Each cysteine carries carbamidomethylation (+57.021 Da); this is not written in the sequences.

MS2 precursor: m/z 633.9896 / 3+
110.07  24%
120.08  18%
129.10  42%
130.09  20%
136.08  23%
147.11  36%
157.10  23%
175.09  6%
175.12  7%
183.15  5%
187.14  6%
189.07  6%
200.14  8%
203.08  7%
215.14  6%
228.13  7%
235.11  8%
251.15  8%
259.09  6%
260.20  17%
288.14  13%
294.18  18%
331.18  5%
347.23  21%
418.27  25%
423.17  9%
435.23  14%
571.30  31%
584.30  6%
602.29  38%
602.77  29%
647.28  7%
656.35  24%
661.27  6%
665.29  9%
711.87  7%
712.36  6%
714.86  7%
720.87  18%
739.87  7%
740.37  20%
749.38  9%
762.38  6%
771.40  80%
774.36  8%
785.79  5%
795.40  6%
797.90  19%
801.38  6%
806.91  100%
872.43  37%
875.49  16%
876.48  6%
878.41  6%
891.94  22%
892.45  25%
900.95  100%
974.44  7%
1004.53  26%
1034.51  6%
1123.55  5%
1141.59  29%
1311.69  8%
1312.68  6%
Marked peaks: 147.11 -> y1, 260.20 -> y2, 347.23 -> y3, 418.27 -> y4, 875.49 -> y8, 1004.53 -> y9, 1141.59 -> y10, 571.30 -> y10^2, 1311.69 -> y12, 656.35 -> y12^2, 720.87 -> y13^2, 771.40 -> y14^2, 806.91 -> y15^2, 872.43 -> y16^2, 157.10 -> b1, 288.14 -> b2, 130.09 -> y1-17, 711.87 -> y13-18^2, 712.36 -> y13-17^2, 797.90 -> y15-18^2, 129.10 -> a1, 331.18 -> a3, 175.09 -> internal MA-28, 187.14 -> internal TL-28, 203.08 -> internal MA, 215.14 -> internal TL, 251.15 -> internal LH, 110.07 -> imm H
Best match: (carb)-IMATEGLHENETLASLK
Chance of being right: 0.99
Modified residues: carbamylation on the N-terminus
Precursor error: +3.3 ppm
Bonds covered: 12 of 16
Organism: Homo sapiens
Neutral mass: 1898.947 Da
Order not fixed by the main ion series: G6-L7, N10-L13

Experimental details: This one is from Homo sapiens. Ion dissociation was performed by HCD.